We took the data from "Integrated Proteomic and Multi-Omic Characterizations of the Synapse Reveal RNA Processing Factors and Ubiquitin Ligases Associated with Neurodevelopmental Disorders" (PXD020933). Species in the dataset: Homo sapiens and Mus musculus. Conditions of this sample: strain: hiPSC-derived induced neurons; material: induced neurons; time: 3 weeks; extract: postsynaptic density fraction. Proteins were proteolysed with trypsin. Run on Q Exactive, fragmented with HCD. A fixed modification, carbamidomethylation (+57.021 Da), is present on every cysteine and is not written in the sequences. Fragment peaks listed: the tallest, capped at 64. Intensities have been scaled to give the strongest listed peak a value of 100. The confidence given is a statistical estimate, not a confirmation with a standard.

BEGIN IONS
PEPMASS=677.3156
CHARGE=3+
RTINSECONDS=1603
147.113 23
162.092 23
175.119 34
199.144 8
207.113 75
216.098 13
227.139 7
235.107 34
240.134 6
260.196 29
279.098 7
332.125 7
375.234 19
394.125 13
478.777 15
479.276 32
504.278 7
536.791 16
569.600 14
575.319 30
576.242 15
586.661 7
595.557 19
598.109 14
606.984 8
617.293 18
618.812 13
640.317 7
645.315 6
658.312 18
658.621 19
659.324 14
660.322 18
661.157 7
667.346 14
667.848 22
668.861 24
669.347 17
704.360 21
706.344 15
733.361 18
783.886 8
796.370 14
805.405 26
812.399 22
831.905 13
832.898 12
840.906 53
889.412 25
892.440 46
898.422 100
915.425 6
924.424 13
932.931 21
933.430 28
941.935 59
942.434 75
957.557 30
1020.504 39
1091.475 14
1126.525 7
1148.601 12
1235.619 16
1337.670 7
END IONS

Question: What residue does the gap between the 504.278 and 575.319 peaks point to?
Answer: The two peaks differ by 71.041; this matches alanine (A), residue mass 71.037.

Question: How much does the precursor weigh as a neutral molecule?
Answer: It comes to 2028.925 Da, via (m/z − 1.00728) × 3.

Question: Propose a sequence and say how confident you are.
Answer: FSDGGTETSKQSTEAESIR (confident)

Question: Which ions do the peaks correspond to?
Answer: 175.119 is y1 | 207.113 is a2 | 216.098 is int(QS) | 235.107 is b2 | 332.125 is b3-18 | 375.234 is y3 | 504.278 is y4 | 575.319 is y5 | 660.322 is y12-17^2+ | 704.360 is y6 | 733.361 is y13^2+ | 783.886 is y14^2+ | 805.405 is y7 | 812.399 is y15^2+ | 831.905 is y16-18^2+ | 840.906 is y16^2+ | 889.412 is y17-18^2+ | 892.440 is y8 | 898.422 is y17^2+ | 932.931 is y18-18^2+ | 933.430 is y18-17^2+ | 941.935 is y18^2+ | 942.434 is y18^2+ 13C | 1020.504 is y9 | 1148.601 is y10 | 1235.619 is y11

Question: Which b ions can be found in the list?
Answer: b2.

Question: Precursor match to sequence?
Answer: The mass error is +0.7 ppm, as the calculated m/z is 677.3151.